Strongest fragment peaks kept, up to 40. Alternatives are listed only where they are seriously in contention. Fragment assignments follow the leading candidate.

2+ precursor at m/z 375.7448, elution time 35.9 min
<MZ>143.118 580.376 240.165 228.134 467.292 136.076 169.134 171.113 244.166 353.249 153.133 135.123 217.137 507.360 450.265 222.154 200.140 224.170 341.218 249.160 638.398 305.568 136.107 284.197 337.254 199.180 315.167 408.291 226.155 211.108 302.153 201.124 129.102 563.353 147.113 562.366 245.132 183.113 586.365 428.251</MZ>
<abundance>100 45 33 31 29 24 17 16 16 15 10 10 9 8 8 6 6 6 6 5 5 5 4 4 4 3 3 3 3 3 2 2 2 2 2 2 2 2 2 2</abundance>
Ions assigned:
153.133 → y1
240.165 → y2
353.249 → y3
467.292 → y4
580.376 → y5
171.113 → b2
284.197 → b3
135.123 → y1-H2O
136.107 → y1-NH3
222.154 → y2-H2O
450.265 → y4-NH3
562.366 → y5-H2O
563.353 → y5-NH3
143.118 → a2
183.113 → int. LS-H2O
200.140 → int. IN-CO
201.124 → int. LS
228.134 → int. IN
315.167 → int. NLS
341.218 → int. LIN
428.251 → int. INLS
First choice: GLINLSK[Label:13C(6)] (almost certain, 99%)
Modified residues: a heavy SILAC label on K7; Elemental formula: C27[13C]6H61N9O10; Intensity explained: 74%; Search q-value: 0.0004; From protein: Decorin (Dcn, P28654); Taxon: Mus musculus; Residues whose order the peaks leave open: G1-L2

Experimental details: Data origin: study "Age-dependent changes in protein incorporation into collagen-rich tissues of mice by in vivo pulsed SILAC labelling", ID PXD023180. The specimen is from Mus musculus. Recorded for this sample: treatment: pulsed SILAC heavy lysine diet. Proteins were subjected to digestion with trypsin. For these spectra the fragmentation method was HCD.